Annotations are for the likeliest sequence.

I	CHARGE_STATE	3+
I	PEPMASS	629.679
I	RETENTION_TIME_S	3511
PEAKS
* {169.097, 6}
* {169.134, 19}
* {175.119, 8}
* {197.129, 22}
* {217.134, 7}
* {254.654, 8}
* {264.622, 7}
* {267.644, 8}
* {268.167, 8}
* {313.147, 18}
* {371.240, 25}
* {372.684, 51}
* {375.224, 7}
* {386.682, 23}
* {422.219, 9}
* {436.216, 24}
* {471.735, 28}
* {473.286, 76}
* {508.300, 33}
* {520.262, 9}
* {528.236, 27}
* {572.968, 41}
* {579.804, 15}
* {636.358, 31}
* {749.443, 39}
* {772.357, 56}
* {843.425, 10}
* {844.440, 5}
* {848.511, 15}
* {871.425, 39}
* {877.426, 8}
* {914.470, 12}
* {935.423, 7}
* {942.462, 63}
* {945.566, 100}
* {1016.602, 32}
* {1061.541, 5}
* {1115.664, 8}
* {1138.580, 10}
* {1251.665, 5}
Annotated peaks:
175.119 y1
371.240 y3
508.300 y4
254.654 y4++
636.358 y5
749.443 y6
375.224 y6++
848.511 y7
945.566 y8
473.286 y8++
1016.602 y9
1115.664 y10
528.236 b4
264.622 b4++
313.147 b5++
772.357 b6
386.682 b6++
871.425 b7
436.216 b7++
942.462 b8
471.735 b8++
520.262 b9++
1138.580 b10
1251.665 b11
843.425 a7
914.470 a8
169.097 internal AP
169.134 internal PV-CO
197.129 internal PV
268.167 internal VAP
Rank 1: RPNC(+57.02)PFVAPVIQHPVR
Confidence: very strong, 99%
Mods: carbamidomethylation on C4; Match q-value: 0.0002; Species: Pristionchus pacificus; Residues whose order the peaks leave open: R1-C4, P14-V15

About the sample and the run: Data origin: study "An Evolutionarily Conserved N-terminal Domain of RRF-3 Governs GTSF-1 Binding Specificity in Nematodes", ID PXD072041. The study covers Caenorhabditis briggsae and Pristionchus pacificus. Conditions of this sample: material: whole animals (gravid adults); genotype: wild type; treatment: IgG control (rabbit IgG); time: adult; extract: immunoprecipitation. Proteolysis: trypsin. MS2 spectra: HCD, acquired on Q Exactive Plus.